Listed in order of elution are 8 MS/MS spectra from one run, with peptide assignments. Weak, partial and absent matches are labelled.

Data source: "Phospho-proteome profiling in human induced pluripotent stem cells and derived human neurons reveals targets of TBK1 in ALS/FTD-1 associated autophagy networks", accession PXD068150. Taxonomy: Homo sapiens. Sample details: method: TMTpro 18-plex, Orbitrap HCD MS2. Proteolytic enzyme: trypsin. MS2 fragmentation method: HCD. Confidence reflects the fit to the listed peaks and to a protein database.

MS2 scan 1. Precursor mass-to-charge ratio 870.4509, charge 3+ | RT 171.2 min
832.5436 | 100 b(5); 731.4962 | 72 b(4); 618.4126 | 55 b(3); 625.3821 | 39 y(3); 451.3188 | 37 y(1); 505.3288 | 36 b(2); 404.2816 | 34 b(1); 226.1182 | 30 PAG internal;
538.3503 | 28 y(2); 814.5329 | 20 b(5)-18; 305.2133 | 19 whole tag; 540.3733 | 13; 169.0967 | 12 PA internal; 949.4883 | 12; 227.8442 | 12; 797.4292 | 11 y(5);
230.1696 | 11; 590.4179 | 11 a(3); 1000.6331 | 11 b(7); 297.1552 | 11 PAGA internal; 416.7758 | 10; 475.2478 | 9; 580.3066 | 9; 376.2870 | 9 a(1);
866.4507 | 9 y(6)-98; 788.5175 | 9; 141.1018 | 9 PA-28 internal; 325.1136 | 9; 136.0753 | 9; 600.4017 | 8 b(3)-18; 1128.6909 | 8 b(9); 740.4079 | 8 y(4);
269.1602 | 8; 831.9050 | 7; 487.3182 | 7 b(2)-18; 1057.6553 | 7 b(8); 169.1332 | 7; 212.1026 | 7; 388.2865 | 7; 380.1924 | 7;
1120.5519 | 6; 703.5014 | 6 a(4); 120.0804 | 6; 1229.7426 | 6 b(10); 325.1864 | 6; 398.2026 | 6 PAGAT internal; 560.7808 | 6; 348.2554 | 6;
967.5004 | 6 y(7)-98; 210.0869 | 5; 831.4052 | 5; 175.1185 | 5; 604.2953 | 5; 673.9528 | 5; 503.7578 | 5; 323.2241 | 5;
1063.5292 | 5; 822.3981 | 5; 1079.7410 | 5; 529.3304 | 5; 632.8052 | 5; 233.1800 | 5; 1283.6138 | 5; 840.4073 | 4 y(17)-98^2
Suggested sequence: [TMTpro]-VTLLTPAGATGSGGGTS[Phospho]GDSSK[TMTpro]
Estimated confidence: 0.85
Could also be: [TMTpro]-VTLLTPAGATGSGGGT[Phospho]SGDSSK[TMTpro], probability 0.10
Formula: C94[13C]14H184N25[15N]4O42P | Monoisotopic mass: 2608.3242 Da | Error: +2.5 ppm | Cleavages seen: 14 of 21 | Protein: Regulator of nonsense transcripts 3B (UPF3B, Q9BZI7)

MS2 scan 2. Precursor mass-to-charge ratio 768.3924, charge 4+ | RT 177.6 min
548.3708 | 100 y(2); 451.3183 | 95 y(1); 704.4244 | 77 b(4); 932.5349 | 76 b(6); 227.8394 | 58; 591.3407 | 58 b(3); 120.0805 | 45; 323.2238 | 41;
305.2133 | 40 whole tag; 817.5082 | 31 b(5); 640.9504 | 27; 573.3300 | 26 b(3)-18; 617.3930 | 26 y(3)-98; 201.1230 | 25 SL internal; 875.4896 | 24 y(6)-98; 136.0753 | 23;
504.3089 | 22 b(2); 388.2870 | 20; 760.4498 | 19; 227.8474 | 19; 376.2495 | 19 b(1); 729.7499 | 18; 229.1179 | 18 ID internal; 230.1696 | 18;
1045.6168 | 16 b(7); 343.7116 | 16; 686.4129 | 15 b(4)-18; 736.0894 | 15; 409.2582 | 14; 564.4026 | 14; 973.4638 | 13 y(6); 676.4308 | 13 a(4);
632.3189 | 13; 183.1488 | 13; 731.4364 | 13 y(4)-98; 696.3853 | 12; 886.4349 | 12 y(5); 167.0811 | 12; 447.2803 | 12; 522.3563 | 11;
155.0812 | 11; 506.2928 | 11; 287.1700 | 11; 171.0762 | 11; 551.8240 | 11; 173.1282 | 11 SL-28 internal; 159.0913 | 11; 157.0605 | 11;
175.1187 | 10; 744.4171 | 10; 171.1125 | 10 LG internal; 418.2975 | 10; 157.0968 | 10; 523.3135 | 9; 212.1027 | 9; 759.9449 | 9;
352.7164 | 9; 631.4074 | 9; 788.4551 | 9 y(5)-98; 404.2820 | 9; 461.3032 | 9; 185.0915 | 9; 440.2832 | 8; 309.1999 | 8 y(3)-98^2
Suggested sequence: [TMTpro]-AQSLIDLGSSSSTSSTASLSGNS[Phospho]PK[TMTpro]
Estimated confidence: 0.99
Could also be: none in contention
Formula: C112[13C]14H215N30[15N]4O51P | Monoisotopic mass: 3069.5364 Da | Error: +1.3 ppm | Cleavages seen: 11 of 24 | Protein: Intersectin-2 (ITSN2, Q9NZM3)

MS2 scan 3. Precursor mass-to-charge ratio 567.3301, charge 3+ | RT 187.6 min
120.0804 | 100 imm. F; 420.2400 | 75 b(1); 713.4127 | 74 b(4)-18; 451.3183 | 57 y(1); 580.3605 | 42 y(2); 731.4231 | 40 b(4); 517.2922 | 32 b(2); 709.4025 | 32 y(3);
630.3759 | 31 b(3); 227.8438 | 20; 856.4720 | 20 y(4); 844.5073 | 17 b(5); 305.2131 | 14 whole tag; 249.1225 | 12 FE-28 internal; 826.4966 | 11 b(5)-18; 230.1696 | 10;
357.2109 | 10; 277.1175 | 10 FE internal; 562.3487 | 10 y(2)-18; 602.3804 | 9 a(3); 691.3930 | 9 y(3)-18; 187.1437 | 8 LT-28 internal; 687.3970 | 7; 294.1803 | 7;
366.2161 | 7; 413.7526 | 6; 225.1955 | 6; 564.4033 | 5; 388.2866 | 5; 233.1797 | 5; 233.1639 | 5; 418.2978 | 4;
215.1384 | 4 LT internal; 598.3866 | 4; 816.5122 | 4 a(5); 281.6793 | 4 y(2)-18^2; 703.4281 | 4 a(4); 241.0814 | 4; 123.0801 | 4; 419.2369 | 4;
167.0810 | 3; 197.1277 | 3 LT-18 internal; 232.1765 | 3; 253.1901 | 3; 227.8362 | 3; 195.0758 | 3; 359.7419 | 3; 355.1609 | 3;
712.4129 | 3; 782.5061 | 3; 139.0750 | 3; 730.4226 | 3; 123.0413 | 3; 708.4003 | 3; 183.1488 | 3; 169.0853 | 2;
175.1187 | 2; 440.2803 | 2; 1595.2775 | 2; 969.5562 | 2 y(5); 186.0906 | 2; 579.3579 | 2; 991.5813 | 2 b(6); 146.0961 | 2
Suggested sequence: [TMTpro]-DPLTLFEEK[TMTpro]
Estimated confidence: 0.99
Could also be: none in contention
Formula: C66[13C]14H128N12[15N]4O23 | Monoisotopic mass: 1698.9689 Da | Error: -0.3 ppm | Cleavages seen: 8 of 8 | Protein: Glutamate--cysteine ligase catalytic subunit (GCLC, P48506)

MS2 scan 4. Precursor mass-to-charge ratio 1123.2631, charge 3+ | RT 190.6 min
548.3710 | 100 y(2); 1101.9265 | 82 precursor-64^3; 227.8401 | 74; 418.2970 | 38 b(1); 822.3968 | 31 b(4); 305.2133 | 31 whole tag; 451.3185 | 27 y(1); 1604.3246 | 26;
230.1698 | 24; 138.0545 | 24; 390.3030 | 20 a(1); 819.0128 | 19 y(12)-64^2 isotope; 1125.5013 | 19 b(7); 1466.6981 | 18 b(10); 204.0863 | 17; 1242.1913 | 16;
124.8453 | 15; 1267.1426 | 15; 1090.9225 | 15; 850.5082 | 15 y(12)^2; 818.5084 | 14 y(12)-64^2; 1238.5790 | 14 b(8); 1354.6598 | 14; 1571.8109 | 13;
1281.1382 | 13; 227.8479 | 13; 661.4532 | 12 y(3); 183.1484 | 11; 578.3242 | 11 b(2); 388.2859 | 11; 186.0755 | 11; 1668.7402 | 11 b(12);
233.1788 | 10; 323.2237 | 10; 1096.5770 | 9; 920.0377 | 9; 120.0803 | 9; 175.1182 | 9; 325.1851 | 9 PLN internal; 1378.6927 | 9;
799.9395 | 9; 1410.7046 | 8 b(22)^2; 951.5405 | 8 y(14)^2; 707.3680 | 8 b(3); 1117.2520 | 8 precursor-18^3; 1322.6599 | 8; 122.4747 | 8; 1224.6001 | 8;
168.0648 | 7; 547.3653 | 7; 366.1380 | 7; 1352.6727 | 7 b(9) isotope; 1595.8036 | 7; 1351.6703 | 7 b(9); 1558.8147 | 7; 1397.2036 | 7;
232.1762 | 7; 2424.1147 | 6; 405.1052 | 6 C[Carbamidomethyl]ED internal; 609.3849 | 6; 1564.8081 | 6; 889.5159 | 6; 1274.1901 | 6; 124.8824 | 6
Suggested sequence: [TMTpro]-IC[Carbamidomethyl]EDSSELLDSDALNRPLNIM[Oxidation]IPK[TMTpro]
Estimated confidence: 0.99
Could also be: none in contention
Formula: C132[13C]14H245N33[15N]4O48S2 | Monoisotopic mass: 3366.7660 Da | Error: +0.4 ppm | Cleavages seen: 12 of 23 | Protein: Transportin-2 (TNPO2, O14787)

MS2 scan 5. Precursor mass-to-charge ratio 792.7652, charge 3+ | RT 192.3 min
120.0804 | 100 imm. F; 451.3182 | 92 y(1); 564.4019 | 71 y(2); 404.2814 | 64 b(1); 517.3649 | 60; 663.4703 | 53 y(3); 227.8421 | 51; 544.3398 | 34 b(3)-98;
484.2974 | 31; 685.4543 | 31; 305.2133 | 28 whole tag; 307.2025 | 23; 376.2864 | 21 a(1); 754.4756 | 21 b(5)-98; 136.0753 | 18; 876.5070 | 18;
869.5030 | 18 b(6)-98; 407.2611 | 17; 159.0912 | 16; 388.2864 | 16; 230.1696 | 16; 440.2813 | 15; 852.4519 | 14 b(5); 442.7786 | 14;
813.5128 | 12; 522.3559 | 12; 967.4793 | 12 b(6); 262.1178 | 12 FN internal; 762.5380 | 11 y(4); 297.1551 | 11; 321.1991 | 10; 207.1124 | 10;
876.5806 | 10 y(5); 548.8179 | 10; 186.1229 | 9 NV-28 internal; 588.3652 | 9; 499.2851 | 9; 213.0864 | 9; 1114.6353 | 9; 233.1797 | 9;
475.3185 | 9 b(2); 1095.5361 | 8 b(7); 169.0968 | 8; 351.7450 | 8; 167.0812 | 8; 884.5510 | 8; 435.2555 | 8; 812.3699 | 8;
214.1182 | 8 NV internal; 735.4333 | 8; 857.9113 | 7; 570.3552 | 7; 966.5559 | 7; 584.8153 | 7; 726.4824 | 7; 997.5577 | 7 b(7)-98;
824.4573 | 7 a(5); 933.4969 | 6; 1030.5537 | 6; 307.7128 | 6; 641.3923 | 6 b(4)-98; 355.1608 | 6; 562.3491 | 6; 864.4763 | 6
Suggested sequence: [TMTpro]-VAS[Phospho]PLDQNGSFNVVIK[TMTpro]
Estimated confidence: 0.99
Could also be: none in contention
Formula: C91[13C]14H173N22[15N]4O33P | Monoisotopic mass: 2375.2747 Da | Error: -0.4 ppm | Cleavages seen: 10 of 15 | Protein: MAX gene-associated protein (MGA, Q8IWI9)

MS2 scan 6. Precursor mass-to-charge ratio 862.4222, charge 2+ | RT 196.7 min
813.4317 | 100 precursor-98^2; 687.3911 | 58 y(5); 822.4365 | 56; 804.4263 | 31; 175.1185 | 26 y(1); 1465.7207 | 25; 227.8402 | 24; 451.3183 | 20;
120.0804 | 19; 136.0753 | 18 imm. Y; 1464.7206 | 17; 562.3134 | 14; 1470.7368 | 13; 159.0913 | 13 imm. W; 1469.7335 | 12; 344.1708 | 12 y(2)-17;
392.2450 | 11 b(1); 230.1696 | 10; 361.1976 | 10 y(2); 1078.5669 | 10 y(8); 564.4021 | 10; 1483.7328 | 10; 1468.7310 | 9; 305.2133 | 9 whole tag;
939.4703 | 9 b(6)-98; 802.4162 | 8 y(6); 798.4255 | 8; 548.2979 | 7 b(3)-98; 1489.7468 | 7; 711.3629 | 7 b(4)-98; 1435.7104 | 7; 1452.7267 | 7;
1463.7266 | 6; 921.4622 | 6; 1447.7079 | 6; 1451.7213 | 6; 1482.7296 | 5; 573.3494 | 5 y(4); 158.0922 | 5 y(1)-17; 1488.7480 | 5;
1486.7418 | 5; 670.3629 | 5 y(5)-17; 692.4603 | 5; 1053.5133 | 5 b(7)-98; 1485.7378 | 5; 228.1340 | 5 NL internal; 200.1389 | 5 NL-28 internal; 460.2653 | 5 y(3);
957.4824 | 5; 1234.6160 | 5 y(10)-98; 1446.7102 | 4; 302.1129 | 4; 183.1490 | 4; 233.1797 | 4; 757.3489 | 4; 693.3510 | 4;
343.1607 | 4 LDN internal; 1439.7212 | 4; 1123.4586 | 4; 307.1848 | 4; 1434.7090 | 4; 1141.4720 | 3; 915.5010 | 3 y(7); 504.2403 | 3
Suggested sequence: [TMTpro]-SSS[Phospho]YLDNLVWR
Estimated confidence: 0.70
Could also be: [TMTpro]-SS[Phospho]SYLDNLVWR, probability 0.30
Protein: Mitogen-activated protein kinase 6 (MAPK6, Q16659)

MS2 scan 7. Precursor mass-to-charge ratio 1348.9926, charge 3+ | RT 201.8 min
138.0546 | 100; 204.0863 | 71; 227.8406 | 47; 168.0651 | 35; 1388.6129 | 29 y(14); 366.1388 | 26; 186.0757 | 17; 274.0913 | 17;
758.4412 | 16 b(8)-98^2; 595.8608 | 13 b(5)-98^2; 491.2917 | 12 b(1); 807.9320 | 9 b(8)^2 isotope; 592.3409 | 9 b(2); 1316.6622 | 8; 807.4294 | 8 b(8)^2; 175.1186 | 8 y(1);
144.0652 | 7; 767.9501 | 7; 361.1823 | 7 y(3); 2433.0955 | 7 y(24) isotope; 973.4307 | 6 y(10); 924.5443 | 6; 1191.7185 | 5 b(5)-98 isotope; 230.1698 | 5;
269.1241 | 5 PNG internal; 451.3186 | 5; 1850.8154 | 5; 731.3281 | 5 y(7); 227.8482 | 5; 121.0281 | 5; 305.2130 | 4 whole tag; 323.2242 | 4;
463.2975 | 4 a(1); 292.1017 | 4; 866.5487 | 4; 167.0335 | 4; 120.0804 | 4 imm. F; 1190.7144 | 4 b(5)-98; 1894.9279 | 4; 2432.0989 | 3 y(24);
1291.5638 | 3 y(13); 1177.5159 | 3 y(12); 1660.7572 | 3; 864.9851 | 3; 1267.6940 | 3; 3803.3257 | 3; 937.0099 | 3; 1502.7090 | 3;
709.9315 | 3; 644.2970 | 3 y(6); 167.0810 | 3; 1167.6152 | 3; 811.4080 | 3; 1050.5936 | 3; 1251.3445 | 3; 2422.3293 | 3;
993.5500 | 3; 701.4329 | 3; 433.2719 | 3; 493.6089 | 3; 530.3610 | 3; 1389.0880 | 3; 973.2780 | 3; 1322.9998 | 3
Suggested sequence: [TMTpro]-WTPK[TMTpro]S[Phospho]PLDPDSGLLSC[Carbamidomethyl]TLPNGFGGQSGPEGER
Estimated confidence: 0.90
Could also be: none in contention
Formula: C161[13C]14H273N42[15N]4O59PS | Monoisotopic mass: 4043.9585 Da | Error: -0.6 ppm | Cleavages seen: 11 of 31 | Protein: Sentrin-specific protease 3 (SENP3, Q9H4L4)

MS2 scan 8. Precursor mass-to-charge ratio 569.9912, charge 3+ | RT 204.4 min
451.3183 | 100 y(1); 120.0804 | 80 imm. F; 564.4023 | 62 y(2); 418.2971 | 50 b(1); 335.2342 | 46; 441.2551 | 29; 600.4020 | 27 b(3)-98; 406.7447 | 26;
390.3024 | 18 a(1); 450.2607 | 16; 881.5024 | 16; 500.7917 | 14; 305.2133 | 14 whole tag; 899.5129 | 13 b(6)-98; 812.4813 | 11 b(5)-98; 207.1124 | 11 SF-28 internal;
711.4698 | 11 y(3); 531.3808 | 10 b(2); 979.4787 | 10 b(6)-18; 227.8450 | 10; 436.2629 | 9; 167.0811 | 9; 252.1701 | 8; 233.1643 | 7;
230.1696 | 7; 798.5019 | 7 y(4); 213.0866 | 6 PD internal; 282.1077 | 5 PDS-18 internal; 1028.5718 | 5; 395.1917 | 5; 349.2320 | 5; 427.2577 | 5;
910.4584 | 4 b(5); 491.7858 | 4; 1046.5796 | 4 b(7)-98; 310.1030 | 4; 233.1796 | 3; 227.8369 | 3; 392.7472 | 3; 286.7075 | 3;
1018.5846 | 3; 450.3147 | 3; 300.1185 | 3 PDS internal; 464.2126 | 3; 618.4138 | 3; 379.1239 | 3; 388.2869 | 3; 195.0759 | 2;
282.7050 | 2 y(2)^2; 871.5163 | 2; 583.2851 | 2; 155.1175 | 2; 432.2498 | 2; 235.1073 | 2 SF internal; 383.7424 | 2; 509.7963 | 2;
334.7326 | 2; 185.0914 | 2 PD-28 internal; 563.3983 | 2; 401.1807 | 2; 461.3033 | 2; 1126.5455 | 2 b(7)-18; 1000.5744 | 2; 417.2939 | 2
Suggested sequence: [TMTpro]-ILS[Phospho]PDSFIK[TMTpro]
Estimated confidence: 0.99
Could also be: none in contention
Formula: C64[13C]14H129N12[15N]4O23P | Monoisotopic mass: 1706.9505 Da | Error: +0.7 ppm | Cleavages seen: 6 of 8 | Protein: Abnormal spindle-like microcephaly-associated protein (ASPM, Q8IZT6)